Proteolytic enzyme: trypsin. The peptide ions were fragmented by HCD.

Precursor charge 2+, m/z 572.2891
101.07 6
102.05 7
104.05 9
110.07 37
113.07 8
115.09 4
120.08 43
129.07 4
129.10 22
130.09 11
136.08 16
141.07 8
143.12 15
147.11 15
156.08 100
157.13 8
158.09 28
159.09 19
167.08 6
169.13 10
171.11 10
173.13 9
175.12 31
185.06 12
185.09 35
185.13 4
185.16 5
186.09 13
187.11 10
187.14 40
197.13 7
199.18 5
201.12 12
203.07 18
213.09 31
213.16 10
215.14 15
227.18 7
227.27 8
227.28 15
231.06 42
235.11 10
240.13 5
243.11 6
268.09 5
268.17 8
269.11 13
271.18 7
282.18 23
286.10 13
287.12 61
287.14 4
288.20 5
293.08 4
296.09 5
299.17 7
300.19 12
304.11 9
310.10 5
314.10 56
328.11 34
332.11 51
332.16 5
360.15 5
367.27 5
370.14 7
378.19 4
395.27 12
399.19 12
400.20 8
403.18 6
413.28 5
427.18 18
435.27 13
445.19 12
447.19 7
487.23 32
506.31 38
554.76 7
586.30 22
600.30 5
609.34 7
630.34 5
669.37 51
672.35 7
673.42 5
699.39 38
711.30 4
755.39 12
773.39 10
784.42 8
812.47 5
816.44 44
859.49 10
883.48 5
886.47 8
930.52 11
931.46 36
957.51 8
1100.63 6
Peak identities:
156.08 y1
287.12 y2
400.20 y3
487.23 y4
586.30 y5
699.39 y6
812.47 y7
231.06 b2
332.11 b3
445.19 b4
269.11 y2-H2O
314.10 b3-H2O
427.18 b4-H2O
203.07 a2
304.11 a3
282.18 int. LVS-H2O
300.19 int. LVS
332.16 int. SIM
413.28 int. ILVS
104.05 imm. M
110.07 imm. H
Ranked matches: {"DDTILVSIMH": "99%"}
Modified residues: none
Monoisotopic mass: 1142.5642 Da
Error: -0.4 ppm
Share of listed intensity explained: 37%
Bonds covered: 8 of 9
Observed mass: 1142.564 Da
Residues whose order the peaks leave open: none